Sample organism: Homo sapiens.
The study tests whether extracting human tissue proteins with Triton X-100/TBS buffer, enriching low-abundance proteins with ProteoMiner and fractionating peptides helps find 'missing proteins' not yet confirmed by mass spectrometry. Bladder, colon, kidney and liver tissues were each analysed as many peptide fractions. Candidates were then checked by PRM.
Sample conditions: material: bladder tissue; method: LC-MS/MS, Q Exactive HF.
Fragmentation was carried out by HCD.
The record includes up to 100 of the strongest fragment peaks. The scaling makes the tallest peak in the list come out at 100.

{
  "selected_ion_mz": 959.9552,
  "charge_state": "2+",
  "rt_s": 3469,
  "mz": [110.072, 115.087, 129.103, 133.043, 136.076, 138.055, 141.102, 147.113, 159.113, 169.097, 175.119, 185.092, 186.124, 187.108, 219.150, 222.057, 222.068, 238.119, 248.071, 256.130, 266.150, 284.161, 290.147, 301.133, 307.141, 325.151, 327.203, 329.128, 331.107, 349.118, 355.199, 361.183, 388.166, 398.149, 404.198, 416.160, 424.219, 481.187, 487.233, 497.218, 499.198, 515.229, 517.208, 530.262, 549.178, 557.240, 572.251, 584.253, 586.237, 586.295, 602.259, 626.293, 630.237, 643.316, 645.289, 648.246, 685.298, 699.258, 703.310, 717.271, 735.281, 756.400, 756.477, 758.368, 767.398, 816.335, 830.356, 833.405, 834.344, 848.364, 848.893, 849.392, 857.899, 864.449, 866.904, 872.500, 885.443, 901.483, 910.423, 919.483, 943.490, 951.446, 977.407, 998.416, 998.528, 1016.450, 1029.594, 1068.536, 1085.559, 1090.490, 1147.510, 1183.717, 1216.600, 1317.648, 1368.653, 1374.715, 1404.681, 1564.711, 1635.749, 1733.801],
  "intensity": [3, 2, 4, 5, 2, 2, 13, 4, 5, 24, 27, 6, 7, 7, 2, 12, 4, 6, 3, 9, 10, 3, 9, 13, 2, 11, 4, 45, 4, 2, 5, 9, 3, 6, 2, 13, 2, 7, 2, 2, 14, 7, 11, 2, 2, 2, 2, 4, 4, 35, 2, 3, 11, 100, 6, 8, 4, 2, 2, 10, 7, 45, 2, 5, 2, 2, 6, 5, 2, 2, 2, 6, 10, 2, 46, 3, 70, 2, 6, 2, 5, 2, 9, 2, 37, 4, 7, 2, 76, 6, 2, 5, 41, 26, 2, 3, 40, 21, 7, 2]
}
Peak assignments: immonium C(cam) 133.043, a2 159.113, b2-H2O 169.097, y1 175.119, internal SP 185.092, b2 187.108, internal SPA-H2O 238.119, internal C[Carbamidomethyl]S 248.071, internal SPA 256.130, b3-H2O 266.150, b3 284.161, y2 290.147, a4 327.203, internal PAC[Carbamidomethyl] 329.128, internal C[Carbamidomethyl]ST-H2O 331.107, internal C[Carbamidomethyl]ST 349.118, b4 355.199, y3 361.183, internal SPAC[Carbamidomethyl] 416.160, a5 487.233, b5-H2O 497.218, b5 515.229, internal PAC[Carbamidomethyl]ST 517.208, b6-H2O 584.253, y5 586.295, b6 602.259, y6-NH3 626.293, y6 643.316, internal PAC[Carbamidomethyl]STM 648.246, b7-H2O 685.298, b7 703.310, y7 756.400, b8-H2O 816.335, b8 834.344, y16-H2O^2+ 857.899, y16^2+ 866.904, y8 885.443, y17^2+ 910.423, p-NH3^2+ 951.446, y9 998.528, b10-H2O 1016.450, y10-NH3 1068.536, y10 1085.559, y11 1216.600, y12 1317.648, y13 1404.681, y14 1564.711, y15 1635.749
Peptide: VSPAC[Carbamidomethyl]STMSIELGPQADR
Assignment confidence: very strong
Other contenders: none close
Mods: carbamidomethylation on C5; Explained intensity: 77%; Protein's organism: Homo sapiens; Order not fixed by the main ion series: P14-Q15